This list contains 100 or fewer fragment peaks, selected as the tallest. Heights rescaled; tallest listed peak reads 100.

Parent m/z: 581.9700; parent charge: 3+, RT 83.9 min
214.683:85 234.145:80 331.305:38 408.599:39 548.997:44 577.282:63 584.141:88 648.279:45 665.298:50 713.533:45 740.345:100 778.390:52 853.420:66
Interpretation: DNGK(ac)HALIIYDDLSK
Certainty: 0.90
Chemical formula: C77H122N20O26; Calculated mass: 1742.8839 Da; Precursor mass error: +2.4 ppm; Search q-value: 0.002; Measured neutral mass: 1742.888 Da; Order taken from the database: D1-A6, D11-L13, S14-K15
Annotation:
- 234.145: y2
- 577.282: y5
- 648.279: b6-NH3
- 665.298: b6
- 740.345: y6
- 778.390: b7
- 853.420: y7

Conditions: The sample was taken from Homo sapiens. The sample: strain: HepG2; material: cells; health: hepatoblastoma; genotype: wild type; extract: lysine acetylation peptide enrichment (pan anti-Kac). Enzyme used for proteolysis: trypsin. MS2 spectra: HCD, acquired on Q Exactive HF.